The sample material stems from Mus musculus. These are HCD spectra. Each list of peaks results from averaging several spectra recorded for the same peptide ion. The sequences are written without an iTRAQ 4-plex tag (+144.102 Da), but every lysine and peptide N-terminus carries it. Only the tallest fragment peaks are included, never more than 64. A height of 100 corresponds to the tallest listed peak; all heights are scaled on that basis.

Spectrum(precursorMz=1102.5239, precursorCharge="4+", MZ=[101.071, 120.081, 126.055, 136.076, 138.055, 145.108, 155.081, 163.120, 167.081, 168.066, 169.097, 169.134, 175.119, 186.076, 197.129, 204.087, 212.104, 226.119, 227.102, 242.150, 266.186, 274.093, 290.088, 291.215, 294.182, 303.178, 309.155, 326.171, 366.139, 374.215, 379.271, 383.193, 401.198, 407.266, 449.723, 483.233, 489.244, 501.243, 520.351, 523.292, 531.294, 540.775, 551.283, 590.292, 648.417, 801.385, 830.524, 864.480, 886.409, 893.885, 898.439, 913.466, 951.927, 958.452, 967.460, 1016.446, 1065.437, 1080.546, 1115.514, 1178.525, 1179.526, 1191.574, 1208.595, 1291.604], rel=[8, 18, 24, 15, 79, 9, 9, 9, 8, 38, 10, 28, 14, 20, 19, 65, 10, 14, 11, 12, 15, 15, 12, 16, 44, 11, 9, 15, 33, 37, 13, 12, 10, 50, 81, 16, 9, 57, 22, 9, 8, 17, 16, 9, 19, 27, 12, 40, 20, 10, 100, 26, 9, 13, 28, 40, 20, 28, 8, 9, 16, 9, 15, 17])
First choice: EASS(ph)PPTHIQLQEEMEPVEGPAPPVLIQLS(ph)PPNTDAGAR - 0.70 / EAS(ph)SPPTHIQLQEEMEPVEGPAPPVLIQLS(ph)PPNTDAGAR - 0.20
Organism: Mus musculus
Annotation (first sequence): y(1) 175.119; y(3) 303.178; y(4) 374.215; y(5) 489.244; y(6) 590.292; y(8) 801.385; y(8)^2 401.198; y(9) 898.439; y(9)^2 449.723; y(10) 1065.437; y(11) 1178.525; y(17)^2 913.466; b(14)^2 886.409; b(15)^2 951.927; b(16)^2 1016.446; y(10)-H3PO4 967.460; y(11)-H3PO4 1080.546; y(11)-H3PO4^2 540.775; y(12)-H3PO4 1208.595; y(17)-H3PO4^2 864.480; b(4)-H3PO4 501.243; int. GP 155.081; int. PA 169.097; int. PV-CO 169.134; int. PV 197.129; int. PN 212.104; int. GPA 226.119; int. EP 227.102; int. IQ 242.150; int. PPV 294.182; int. PPN 309.155; int. EPV 326.171; int. PVEG 383.193; int. PPVL 407.266; int. PPVLI 520.351; int. PVEGPA 551.283; int. PPVLIQ 648.417; Imm-Q 101.071; whole tag 145.108